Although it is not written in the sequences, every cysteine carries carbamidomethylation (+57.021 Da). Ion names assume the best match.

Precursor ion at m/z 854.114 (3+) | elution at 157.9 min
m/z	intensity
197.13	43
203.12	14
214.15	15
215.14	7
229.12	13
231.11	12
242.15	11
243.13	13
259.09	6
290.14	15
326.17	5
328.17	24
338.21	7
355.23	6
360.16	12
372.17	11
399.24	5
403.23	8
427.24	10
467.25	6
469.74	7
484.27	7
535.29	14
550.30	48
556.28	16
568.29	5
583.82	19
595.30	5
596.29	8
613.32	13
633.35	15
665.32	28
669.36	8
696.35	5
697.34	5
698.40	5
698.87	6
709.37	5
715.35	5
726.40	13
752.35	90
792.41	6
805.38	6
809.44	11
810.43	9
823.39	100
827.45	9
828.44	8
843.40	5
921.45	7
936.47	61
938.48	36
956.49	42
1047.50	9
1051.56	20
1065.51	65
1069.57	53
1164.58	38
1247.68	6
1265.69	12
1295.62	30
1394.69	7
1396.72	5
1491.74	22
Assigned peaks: 290.14 (y(2) +DR), 403.23 (y(3) +L), 550.30 (y(4) +F), 665.32 (y(5) +D), 752.35 (y(6) +S), 823.39 (y(7) +A), 936.47 (y(8) +L), 1065.51 (y(9) +E), 1164.58 (y(10) +V), 1295.62 (y(11) +M), 1394.69 (y(12) +V), 1491.74 (y(13) +P), 242.15 (b(2) +QI), 355.23 (b(3) +L), 484.27 (b(4) +E), 613.32 (b(5) +E), 726.40 (b(6) +L), 827.45 (b(7) +T), 956.49 (b(8) +E), 1069.57 (b(9) +L), 1265.69 (b(11) +PV), 1396.72 (b(12) +M), 805.38 (y(7)-H2O), 1047.50 (y(9)-H2O), 338.21 (b(3)-NH3), 467.25 (b(4)-NH3), 595.30 (b(5)-H2O), 596.29 (b(5)-NH3), 709.37 (b(6)-NH3), 809.44 (b(7)-H2O), 810.43 (b(7)-NH3), 938.48 (b(8)-H2O), 1051.56 (b(9)-H2O), 1247.68 (b(11)-H2O), 214.15 (a(2)), 698.40 (a(6)), 197.13 (internal PV), 203.12 (internal VM-CO), 215.14 (internal LT), 229.12 (internal VE), 231.11 (internal VM), 243.13 (internal LE), 259.09 (internal EE), 328.17 (internal PVM), 360.16 (internal MVE), 372.17 (internal LEE), 427.24 (internal PVMV), 556.28 (internal PVMVE), 669.36 (internal PVMVEL)
Putative peptide: QILEELTELPVMVELASDFLDR (near certain)
PTMs: none
Chemical formula: C114H186N26O38S
Calculated monoisotopic mass: 2559.3142 Da
Matched intensity: 90%
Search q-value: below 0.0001
From protein: glutamine--fructose-6-phosphate transaminase (isomerizing) (GFPT2, A0A671WGV0)
Neutral mass: 2559.320 Da
Order not shown by the fragments: Q1-I2, D21-R22

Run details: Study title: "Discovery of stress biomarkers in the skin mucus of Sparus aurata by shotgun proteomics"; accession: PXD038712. The material is from Sparus aurata. Experimental condition: material: skin mucus; treatment: hypoxia. Proteolysis was carried out with trypsin. Which instrument? Q Exactive.